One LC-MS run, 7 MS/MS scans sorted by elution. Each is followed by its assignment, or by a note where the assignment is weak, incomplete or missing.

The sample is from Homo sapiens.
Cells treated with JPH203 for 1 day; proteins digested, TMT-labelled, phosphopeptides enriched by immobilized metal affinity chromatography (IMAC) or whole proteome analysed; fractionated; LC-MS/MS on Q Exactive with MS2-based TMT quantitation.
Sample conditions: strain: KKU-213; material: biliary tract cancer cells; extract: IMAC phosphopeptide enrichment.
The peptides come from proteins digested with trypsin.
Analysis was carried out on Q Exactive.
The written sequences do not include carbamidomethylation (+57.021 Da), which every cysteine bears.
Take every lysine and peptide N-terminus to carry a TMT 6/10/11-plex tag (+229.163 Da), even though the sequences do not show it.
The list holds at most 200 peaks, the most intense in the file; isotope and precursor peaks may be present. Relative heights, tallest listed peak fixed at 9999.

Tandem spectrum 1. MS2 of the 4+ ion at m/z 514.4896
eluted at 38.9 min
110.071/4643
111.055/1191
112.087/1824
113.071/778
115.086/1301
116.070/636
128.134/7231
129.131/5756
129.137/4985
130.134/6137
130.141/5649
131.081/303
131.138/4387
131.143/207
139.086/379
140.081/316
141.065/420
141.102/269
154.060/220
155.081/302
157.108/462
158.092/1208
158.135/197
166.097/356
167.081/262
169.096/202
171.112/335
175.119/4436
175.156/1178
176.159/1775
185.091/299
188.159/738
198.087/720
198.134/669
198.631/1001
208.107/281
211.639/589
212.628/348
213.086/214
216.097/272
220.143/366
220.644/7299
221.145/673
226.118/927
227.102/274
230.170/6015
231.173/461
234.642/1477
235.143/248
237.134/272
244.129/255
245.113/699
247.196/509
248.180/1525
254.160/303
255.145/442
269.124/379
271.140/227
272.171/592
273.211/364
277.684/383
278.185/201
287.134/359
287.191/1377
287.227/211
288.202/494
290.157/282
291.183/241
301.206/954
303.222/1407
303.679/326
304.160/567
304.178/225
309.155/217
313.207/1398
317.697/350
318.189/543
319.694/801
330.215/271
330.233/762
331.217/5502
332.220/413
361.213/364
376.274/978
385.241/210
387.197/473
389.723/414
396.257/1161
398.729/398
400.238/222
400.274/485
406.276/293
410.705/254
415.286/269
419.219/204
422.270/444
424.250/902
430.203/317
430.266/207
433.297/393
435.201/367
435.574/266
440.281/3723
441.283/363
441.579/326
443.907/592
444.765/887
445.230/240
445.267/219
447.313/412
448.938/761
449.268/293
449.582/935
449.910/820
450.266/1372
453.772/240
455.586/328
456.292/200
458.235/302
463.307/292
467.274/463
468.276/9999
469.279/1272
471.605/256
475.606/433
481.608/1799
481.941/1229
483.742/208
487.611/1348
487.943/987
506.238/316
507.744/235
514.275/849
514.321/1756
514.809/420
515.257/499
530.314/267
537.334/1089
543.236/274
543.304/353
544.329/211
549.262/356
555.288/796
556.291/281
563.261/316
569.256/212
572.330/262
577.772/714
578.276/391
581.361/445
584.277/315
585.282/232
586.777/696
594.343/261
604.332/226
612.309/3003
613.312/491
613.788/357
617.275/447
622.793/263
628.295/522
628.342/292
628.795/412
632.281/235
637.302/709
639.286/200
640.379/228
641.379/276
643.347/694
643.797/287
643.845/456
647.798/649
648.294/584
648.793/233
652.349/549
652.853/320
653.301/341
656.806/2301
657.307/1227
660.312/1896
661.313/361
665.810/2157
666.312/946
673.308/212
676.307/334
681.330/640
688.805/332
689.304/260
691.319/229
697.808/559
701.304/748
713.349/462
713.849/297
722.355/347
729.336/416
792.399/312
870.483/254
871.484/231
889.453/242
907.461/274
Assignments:
y1 +R 175.119
y2 +E 304.160
y3 +M 435.201
y4 +A 506.238
y5 +G 563.261
y6 +P 660.312
b1 +T 331.217
b2 +H 468.276
b2^2 234.642
b3 +L 581.361
b3^2 291.183
b4^2 +G 319.694
y1-18 157.108
y1-17 158.092
y2-17 287.134
y4-17^2 245.113
y7-18 729.336
y9-18^2 507.744
y13-98^2 688.805
b2-18 450.266
b5-98^2 361.213
b6-98^2 389.723
a1 303.222
a2 440.281
internal PGA 226.118
Imm-H 110.071
Imm-R-17 112.087
cleaved tag 230.170
reporter 128.134
reporter 129.131
reporter 129.137
reporter 130.134
reporter 130.141
reporter 131.138
reporter 131.143
cleaved tag iso1 231.173
b2^2 iso1 235.143
b1 iso1 332.220
a2 iso1 441.283
b2 iso1 469.279
y6 iso1 661.313
y13-98^2 iso1 689.304
ID: THLGT[Phospho]GM[Oxidation]ERSPGAMER (possible); THLGTGM[Oxidation]ERS[Phospho]PGAMER (possible)
Taxon: Homo sapiens | Precursor neutral mass: 2053.929 Da

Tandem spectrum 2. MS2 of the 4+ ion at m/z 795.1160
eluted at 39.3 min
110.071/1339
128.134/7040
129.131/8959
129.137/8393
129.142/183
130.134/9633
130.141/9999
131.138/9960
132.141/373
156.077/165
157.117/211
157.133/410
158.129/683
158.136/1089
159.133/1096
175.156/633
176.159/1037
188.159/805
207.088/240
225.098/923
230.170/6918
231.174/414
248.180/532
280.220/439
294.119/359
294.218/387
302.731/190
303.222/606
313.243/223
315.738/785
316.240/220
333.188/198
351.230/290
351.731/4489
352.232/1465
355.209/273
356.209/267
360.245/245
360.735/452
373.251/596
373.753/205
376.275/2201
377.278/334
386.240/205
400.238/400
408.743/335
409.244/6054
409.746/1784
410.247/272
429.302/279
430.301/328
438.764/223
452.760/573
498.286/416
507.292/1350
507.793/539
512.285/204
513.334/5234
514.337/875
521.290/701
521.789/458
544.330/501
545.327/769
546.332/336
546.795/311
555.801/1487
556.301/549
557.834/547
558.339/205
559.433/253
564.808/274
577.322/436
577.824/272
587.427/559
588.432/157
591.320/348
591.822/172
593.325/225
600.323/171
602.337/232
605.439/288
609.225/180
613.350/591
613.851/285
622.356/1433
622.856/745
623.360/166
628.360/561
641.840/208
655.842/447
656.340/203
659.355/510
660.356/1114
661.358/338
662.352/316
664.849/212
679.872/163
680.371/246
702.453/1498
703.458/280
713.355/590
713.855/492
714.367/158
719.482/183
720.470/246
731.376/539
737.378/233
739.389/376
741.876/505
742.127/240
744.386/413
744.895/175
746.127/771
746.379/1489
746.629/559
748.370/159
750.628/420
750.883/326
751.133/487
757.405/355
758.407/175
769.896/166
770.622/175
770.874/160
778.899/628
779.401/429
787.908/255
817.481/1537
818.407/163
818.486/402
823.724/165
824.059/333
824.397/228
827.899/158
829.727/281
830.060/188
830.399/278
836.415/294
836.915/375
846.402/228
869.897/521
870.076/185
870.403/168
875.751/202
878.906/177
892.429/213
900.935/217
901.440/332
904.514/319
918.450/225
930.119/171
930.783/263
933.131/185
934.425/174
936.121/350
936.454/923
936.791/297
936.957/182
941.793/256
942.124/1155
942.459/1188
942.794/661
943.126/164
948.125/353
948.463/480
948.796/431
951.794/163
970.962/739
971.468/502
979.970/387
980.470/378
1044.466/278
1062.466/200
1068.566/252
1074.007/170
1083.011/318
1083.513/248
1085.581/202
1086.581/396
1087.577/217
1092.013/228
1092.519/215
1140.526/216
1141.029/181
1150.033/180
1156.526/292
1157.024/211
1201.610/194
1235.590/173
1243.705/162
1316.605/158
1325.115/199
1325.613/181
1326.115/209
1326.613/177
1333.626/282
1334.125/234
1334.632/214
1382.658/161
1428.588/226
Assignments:
y1 +K 376.275
y2 +H 513.334
y3 +D 628.360
y4 +E 757.405
y5^2 +K 557.834
y6 +E 1243.705
y6^2 622.356
y7^2 +D 679.872
y8^2 +E 744.386
b1 +K 587.427
b1^2 294.218
b2 +D 702.453
b2^2 351.731
b3 +D 817.481
b3^2 409.244
b4 +S 904.514
b4^2 452.760
b5^2 +H 521.290
y4-18 739.389
y6-18^2 613.350
y9-98^2 778.899
y10-98^2 836.415
y11-98^2 900.935
y12-98^2 936.454
b3-18^2 400.238
b5-18^2 512.285
b6-98^2 555.801
b7-98^2 591.320
b8-98^2 655.842
b9-98^2 713.355
a1 559.433
p-98^4 770.622
internal SH-18 207.088
internal SH 225.098
internal DEK 602.337
internal EDEK 731.376
Imm-H 110.071
cleaved tag 230.170
reporter 128.134
reporter 129.131
reporter 129.137
reporter 129.142
reporter 130.134
reporter 130.141
reporter 131.138
reporter iso1 132.141
cleaved tag iso1 231.174
b2^2 iso1 352.232
y1 iso1 377.278
b3^2 iso1 409.746
b3^2 iso2 410.247
y2 iso1 514.337
b5^2 iso1 521.789
b6-98^2 iso1 556.301
y5^2 iso1 558.339
b1 iso1 588.432
b7-98^2 iso1 591.822
y6-18^2 iso1 613.851
y6^2 iso1 622.856
y6^2 iso2 623.360
b8-98^2 iso1 656.340
y7^2 iso1 680.371
b2 iso1 703.458
b9-98^2 iso1 713.855
y4 iso1 758.407
p-98^4 iso1 770.874
y9-98^2 iso1 779.401
b3 iso1 818.486
y10-98^2 iso1 836.915
y11-98^2 iso1 901.440
y12-98^2 iso1 936.957
ID: KDDSHS[Phospho]AEDS[Phospho]EDEKEDHK (confident)
Monoisotopic mass: 3176.4360 Da | Cleavages seen: 13 of 17 | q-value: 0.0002 | Taxon: Homo sapiens | Precursor neutral mass: 3176.435 Da | Residues whose order the peaks leave open: S6-S10

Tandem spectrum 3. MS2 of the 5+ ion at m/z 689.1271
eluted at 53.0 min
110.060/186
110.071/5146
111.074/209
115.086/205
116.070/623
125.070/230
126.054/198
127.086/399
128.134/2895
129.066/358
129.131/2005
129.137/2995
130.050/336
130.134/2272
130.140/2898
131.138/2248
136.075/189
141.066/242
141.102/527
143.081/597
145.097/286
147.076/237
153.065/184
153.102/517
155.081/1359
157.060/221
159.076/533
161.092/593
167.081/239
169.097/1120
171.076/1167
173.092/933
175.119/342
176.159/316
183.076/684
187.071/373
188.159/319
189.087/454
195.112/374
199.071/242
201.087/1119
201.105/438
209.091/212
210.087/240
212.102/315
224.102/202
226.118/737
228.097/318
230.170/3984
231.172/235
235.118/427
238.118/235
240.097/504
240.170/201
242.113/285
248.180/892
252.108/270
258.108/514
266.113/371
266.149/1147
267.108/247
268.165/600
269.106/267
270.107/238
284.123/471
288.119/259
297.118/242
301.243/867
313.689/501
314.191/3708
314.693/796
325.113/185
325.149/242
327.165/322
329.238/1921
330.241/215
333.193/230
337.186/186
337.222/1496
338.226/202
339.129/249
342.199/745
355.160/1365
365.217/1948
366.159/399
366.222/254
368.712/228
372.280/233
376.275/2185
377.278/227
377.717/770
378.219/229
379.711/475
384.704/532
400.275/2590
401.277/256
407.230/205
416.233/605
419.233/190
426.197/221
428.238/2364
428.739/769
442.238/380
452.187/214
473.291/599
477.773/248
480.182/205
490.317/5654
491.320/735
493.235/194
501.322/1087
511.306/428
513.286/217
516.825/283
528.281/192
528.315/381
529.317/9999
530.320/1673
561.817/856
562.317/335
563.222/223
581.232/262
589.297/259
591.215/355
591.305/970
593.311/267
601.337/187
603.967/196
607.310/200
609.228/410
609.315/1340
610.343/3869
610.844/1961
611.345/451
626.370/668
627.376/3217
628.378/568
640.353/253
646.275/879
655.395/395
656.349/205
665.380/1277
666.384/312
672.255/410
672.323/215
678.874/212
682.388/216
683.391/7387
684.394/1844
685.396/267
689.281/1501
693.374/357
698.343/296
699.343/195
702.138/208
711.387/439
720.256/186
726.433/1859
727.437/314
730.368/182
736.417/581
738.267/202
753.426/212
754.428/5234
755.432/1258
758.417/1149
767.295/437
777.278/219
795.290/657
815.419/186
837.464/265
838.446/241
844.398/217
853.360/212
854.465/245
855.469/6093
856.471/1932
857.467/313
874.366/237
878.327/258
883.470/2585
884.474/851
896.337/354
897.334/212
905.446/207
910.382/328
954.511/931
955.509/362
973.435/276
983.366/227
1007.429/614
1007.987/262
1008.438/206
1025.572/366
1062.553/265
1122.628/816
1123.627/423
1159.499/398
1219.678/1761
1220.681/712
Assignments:
y1 +K 376.275
y2 +N 490.317
y3 +H 627.376
y3^2 314.191
y4 +M 758.417
y4^2 379.711
y5 +P 855.469
y5^2 428.238
y6^2 +V 477.773
y7 +A 1025.572
y7^2 513.286
y8 +P 1122.628
y8^2 561.817
y9 +P 1219.678
y9^2 610.343
y9^3 407.230
y10^2 +H 678.874
y13^2 +GSE 815.419
b1 +V 329.238
b2 +A 400.275
b3 +E 529.317
b4 +P 626.370
b5 +G 683.391
b6 +A 754.428
b7 +E 883.470
b8 +A 954.511
y2-17 473.291
y5-17 838.446
b3-18 511.306
b5-18 665.380
b6-18 736.417
a1 301.243
a2 372.280
a3 501.322
a5 655.395
a6 726.433
internal PG-28 127.086
internal GA 129.066
internal TG-18 141.066
internal PA-28 141.102
internal PG 155.081
internal TG 159.076
internal ST-28 161.092
internal PA 169.097
internal ST-18 171.076
internal AE-28 173.092
internal AE-18 183.076
internal GE 187.071
internal ST 189.087
internal PP 195.112
internal AE 201.087
internal PGA 226.118
internal HP 235.118
internal GAE-18 240.097
internal HN 252.108
internal GAE 258.108
internal EPG-18 266.113
internal PPA 266.149
internal EH 267.108
internal PAV 268.165
internal MH 269.106
internal TGE-18 270.107
internal EPG 284.123
internal TGE 288.119
internal AEPG 355.160
internal PPAV 365.217
internal PMH 366.159
internal PGAEA 426.197
internal PPAVPM 593.311
Imm-H 110.071
cleaved tag 230.170
reporter 128.134
reporter 129.131
reporter 129.137
reporter 130.134
reporter 130.140
reporter 131.138
Imm-H iso1 111.074
cleaved tag iso1 231.172
y3^2 iso1 314.693
b1 iso1 330.241
internal PPAV iso1 366.222
y1 iso1 377.278
b2 iso1 401.277
y5^2 iso1 428.739
y2 iso1 491.320
b3 iso1 530.320
y8^2 iso1 562.317
y9^2 iso1 610.844
y9^2 iso2 611.345
y3 iso1 628.378
b5-18 iso1 666.384
b5 iso1 684.394
b5 iso2 685.396
a6 iso1 727.437
b6 iso1 755.432
y5 iso1 856.471
y5 iso2 857.467
b7 iso1 884.474
b8 iso1 955.509
y8 iso1 1123.627
y9 iso1 1220.681
ID: VAEPGAEAT[Phospho]SSTGEESGSEHPPAVPMHNK (unlikely); VAEPGAEATS[Phospho]STGEESGSEHPPAVPMHNK (unlikely); VAEPGAEATSSTGEES[Phospho]GSEHPPAVPMHNK (unlikely); VAEPGAEATSS[Phospho]TGEESGSEHPPAVPMHNK (unlikely)
Precursor neutral mass: 3440.599 Da

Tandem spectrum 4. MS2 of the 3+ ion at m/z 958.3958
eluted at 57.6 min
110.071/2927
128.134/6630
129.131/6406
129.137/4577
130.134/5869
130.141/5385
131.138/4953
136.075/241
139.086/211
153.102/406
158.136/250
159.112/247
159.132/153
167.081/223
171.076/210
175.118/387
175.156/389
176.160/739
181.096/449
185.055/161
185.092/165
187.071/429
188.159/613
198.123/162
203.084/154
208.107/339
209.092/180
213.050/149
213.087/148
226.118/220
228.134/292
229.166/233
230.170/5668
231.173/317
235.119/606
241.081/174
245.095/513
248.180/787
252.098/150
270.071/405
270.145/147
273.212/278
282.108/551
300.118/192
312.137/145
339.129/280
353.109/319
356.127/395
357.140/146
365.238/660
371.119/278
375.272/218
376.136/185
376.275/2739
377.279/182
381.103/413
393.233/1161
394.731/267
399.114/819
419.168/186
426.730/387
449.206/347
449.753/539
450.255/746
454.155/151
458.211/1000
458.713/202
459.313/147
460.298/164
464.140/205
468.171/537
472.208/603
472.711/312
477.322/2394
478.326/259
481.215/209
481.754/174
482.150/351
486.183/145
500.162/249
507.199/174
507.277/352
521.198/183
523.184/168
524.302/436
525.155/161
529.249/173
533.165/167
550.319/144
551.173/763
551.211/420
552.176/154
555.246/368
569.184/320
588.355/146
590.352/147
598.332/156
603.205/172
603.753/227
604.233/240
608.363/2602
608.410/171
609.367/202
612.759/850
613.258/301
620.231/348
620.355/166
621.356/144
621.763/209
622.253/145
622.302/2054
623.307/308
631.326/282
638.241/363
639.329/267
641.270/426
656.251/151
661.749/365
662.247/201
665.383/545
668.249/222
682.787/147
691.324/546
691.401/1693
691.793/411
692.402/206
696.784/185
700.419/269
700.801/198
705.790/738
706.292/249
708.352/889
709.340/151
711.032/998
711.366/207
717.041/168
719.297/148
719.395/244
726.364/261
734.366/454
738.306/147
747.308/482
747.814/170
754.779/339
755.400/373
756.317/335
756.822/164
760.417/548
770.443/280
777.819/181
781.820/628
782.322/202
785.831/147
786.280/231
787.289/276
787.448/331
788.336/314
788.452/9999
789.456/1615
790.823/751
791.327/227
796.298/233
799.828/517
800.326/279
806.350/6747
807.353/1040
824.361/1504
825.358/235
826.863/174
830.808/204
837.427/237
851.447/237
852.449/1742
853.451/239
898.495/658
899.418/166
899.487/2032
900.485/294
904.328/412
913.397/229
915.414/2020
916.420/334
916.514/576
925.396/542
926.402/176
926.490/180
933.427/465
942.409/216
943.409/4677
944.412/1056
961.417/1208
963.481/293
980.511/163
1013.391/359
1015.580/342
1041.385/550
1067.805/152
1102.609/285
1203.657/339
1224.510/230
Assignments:
y1 +K 376.275
y2 +T 477.322
y3 +M 608.363
y4 +M[Oxidation] 755.400
y5 +P 852.449
y5^2 426.730
y6 +Q 980.511
b1 +Y 393.233
b2 +G 450.255
b3 +G 507.277
b4 +D 622.302
b6 +S[Phospho]D 904.328
b7 +H 1041.385
b7^2 521.198
y2-18 459.313
y2-17 460.298
y3-18 590.352
y4-64 691.401
y5-64 788.452
y5-64^2 394.731
y6-64 916.514
y6-17 963.481
y6-18^2 481.754
y7-64 1015.580
y8-64 1102.609
y9-64 1203.657
b5-98 691.324
b6-98 806.350
b7-98 943.409
b7-98^2 472.208
b9-98^2 604.233
b10-98^2 661.749
b12-98^2 754.779
a1 365.238
a7 1013.391
internal PM[Oxidation]M 376.136
Imm-H 110.071
Imm-Y 136.075
cleaved tag 230.170
reporter 128.134
reporter 129.131
reporter 129.137
reporter 130.134
reporter 130.141
reporter 131.138
cleaved tag iso1 231.173
y1 iso1 377.279
b7-98^2 iso1 472.711
y2 iso1 478.326
y3 iso1 609.367
b4 iso1 623.307
b10-98^2 iso1 662.247
y4-64 iso1 692.402
y5-64 iso1 789.456
b6-98 iso1 807.353
y5 iso1 853.451
b7-98 iso1 944.412
ID: YGGDS[Phospho]DHPS[Phospho]DGETSVQPM[Oxidation]MTK (confident)
Monoisotopic mass: 2872.1740 Da | Cleavages seen: 12 of 20 | Taxon: Homo sapiens | Precursor neutral mass: 2872.166 Da | Residues whose order the peaks leave open: S5-D6, P8-V15

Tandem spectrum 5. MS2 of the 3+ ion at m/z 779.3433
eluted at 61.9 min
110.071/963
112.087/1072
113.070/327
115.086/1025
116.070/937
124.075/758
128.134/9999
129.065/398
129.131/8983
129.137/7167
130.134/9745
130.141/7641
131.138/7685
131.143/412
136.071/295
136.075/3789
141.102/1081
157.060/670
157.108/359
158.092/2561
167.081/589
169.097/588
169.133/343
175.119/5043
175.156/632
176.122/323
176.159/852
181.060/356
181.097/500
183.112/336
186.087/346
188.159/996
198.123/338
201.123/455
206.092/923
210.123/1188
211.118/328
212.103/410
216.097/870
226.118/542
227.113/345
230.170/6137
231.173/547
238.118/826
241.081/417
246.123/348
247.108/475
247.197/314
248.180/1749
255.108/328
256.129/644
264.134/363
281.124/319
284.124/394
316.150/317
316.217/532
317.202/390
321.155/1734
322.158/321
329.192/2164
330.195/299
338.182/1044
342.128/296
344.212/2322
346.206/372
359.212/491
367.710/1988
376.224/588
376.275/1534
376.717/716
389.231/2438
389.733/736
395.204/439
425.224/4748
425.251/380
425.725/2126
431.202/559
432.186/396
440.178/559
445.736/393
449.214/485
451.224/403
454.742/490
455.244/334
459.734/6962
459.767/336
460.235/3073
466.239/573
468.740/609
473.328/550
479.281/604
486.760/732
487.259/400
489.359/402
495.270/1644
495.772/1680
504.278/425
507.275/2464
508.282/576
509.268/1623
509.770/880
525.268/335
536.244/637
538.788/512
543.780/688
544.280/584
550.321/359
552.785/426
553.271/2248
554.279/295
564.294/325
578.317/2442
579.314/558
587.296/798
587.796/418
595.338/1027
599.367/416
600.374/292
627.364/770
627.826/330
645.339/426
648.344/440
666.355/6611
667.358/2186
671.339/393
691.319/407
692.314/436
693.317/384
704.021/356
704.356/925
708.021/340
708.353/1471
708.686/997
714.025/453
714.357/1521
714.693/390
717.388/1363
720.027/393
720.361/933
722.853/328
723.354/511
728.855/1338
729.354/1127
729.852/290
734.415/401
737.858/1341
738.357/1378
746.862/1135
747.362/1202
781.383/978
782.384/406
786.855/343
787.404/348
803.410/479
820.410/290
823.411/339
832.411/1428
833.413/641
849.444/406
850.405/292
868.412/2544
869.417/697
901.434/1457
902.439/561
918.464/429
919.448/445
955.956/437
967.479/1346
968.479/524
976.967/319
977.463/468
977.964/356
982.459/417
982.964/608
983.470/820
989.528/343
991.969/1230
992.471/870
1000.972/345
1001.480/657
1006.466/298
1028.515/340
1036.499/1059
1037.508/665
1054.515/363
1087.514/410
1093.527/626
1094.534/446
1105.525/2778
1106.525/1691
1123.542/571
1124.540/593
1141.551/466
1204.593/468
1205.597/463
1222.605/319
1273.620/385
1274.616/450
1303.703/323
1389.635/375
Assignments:
y1 +R 175.119
y2 +Y 338.182
y3 +Q 466.239
y4 +S 553.271
y5 +I 666.355
y6 +D 781.383
y7 +S 868.412
y8 +V 967.479
b1 +N 344.212
b2 +Y 507.275
b3 +A 578.317
b4 +R 734.415
b4^2 367.710
b5 +D 849.444
b5^2 425.224
y1-18 157.108
y1-17 158.092
y2-17 321.155
y3-17 449.214
y4-17 536.244
y5-18 648.344
y7-18 850.405
y9-98 1036.499
y10-98 1123.542
y11-98 1222.605
b4-17 717.388
b5-17 832.411
b6-98 918.464
b6-98^2 459.734
b7-98^2 509.268
b8-98^2 552.785
a1 316.217
a2 479.281
a3 550.321
internal IS-18 183.112
internal IS 201.123
internal SQ 216.097
internal SDI 316.150
Imm-R-17 112.087
Imm-Y 136.075
cleaved tag 230.170
reporter 128.134
reporter 129.131
reporter 129.137
reporter 130.134
reporter 130.141
reporter 131.138
reporter 131.143
y1 iso1 176.122
cleaved tag iso1 231.173
y2-17 iso1 322.158
b5^2 iso1 425.725
b6-98^2 iso1 460.235
b2 iso1 508.282
b7-98^2 iso1 509.770
y4 iso1 554.279
y5 iso1 667.358
y6 iso1 782.384
b5-17 iso1 833.413
y7 iso1 869.417
y8 iso1 968.479
y9-98 iso1 1037.508
y10-98 iso1 1124.540
ID: NYARDS[Phospho]VSS[Phospho]VSDISQYR (probable); NYARDSVS[Phospho]S[Phospho]VSDISQYR (unlikely)
Monoisotopic mass: 2335.0086 Da | Cleavages seen: 13 of 16 | Taxon: Homo sapiens | Precursor neutral mass: 2335.008 Da | Residues whose order the peaks leave open: S6-S9

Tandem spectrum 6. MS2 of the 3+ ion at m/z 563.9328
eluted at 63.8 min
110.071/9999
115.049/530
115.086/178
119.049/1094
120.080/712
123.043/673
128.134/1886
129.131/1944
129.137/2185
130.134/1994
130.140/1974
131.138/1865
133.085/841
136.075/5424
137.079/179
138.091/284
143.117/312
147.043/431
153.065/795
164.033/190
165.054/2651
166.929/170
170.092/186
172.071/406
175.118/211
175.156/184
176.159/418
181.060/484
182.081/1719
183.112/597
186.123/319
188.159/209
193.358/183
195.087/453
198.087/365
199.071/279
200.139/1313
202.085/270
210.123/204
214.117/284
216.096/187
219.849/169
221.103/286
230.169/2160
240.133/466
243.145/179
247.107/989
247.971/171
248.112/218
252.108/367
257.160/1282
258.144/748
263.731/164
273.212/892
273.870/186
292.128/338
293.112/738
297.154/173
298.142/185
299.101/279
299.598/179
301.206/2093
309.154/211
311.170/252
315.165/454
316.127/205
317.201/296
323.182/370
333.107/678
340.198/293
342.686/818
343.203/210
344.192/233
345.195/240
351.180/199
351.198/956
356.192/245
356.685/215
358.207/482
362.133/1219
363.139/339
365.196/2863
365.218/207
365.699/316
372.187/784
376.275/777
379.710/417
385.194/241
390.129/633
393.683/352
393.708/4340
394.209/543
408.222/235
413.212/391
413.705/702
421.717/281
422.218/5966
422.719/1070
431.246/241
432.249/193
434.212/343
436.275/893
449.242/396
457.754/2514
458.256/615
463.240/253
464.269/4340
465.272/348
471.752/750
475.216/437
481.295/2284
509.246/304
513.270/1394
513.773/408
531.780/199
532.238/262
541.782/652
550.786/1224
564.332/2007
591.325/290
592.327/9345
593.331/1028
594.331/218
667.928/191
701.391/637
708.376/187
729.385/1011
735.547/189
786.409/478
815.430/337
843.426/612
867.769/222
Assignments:
y1 +Y 182.081
b1 +A 301.206
b2 +Y 464.269
b3 +Q 592.327
b4 +H 729.385
b4^2 365.196
b5 +G 786.409
b5^2 393.708
b6 +G 843.426
b6^2 422.218
b7^2 +V 471.752
y2-18 292.128
y2-17 293.112
b4-18^2 356.192
b4-17^2 356.685
b5-17^2 385.194
b6-18^2 413.212
b6-17^2 413.705
b7-17^2 463.240
b8-98^2 513.270
b9-98^2 541.782
a1 273.212
a2 436.275
a4 701.391
a6 815.430
internal GG 115.049
internal HG 195.087
internal SQ-18 198.087
internal GGV 214.117
internal SQ 216.096
internal GLS-18 240.133
internal HGG 252.108
internal GLS 258.144
Imm-H 110.071
Imm-Y 136.075
cleaved tag 230.169
reporter 128.134
reporter 129.131
reporter 129.137
reporter 130.134
reporter 130.140
reporter 131.138
Imm-Y iso1 137.079
b4^2 iso1 365.699
b5^2 iso1 394.209
b6^2 iso1 422.719
b2 iso1 465.272
b8-98^2 iso1 513.773
b3 iso1 593.331
b3 iso2 594.331
ID: AYQHGGVT[Phospho]GLSQY (likely); AYQHGGVTGLS[Phospho]QY (unlikely)
Taxon: Homo sapiens | Precursor neutral mass: 1688.777 Da

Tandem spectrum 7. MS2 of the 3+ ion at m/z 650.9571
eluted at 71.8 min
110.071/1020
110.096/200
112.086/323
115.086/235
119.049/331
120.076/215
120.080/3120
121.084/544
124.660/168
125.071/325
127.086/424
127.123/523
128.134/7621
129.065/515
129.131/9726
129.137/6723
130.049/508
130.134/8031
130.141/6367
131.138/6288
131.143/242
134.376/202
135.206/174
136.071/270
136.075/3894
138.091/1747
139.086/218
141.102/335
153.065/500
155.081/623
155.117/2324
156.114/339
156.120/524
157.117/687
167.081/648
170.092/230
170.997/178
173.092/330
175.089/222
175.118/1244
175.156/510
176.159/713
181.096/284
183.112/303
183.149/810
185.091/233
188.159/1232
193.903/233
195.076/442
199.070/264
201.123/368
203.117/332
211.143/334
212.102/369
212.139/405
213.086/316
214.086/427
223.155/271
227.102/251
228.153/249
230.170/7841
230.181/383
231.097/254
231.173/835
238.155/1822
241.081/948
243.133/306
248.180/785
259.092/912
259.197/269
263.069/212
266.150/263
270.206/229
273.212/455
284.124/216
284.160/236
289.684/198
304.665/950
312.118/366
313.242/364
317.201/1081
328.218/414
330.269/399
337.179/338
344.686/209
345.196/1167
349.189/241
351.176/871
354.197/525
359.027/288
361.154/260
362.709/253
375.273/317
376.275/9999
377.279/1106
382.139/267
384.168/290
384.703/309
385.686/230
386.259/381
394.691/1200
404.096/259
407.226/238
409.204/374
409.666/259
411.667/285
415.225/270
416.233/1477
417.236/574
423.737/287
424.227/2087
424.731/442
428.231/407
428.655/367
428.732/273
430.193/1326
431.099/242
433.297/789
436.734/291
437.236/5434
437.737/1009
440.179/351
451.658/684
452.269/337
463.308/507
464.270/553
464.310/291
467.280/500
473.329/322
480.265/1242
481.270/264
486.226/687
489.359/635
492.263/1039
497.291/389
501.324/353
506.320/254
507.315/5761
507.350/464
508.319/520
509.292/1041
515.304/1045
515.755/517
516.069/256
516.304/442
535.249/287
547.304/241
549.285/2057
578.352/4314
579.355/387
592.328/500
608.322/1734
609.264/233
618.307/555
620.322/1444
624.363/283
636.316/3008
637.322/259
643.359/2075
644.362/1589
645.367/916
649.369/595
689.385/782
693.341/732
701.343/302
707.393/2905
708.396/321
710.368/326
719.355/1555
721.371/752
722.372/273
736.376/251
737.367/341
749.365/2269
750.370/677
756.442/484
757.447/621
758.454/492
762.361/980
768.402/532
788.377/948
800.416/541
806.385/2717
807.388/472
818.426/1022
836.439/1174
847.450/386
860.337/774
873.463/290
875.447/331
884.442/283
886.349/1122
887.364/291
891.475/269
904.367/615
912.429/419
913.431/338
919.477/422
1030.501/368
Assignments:
y1 +K 376.275
y2 +M 507.315
y3 +A 578.352
y4 +E 707.393
y4^2 354.197
y5 +E 836.439
b1 +S 317.201
b2 +Y 480.265
y4-18 689.385
y4-18^2 345.196
y5-18 818.426
b3-98 549.285
b4-98 636.316
b5-98 737.367
b6-98 904.367
a2 452.269
internal TS[Phospho]I 382.139
Imm-Y 136.075
cleaved tag 230.170
reporter 127.123
reporter 128.134
reporter 129.131
reporter 129.137
reporter 130.134
reporter 130.141
reporter 131.138
reporter 131.143
cleaved tag iso1 231.173
y1 iso1 377.279
b2 iso1 481.270
y2 iso1 508.319
y3 iso1 579.355
b4-98 iso1 637.322
y4 iso1 708.396
ID: SYS[Phospho]STS[Phospho]IEEAMK (possible); SYSS[Phospho]TS[Phospho]IEEAMK (unlikely); SYSST[Phospho]S[Phospho]IEEAMK (unlikely); SYS[Phospho]ST[Phospho]SIEEAMK (unlikely)
Taxon: Homo sapiens | Precursor neutral mass: 1949.849 Da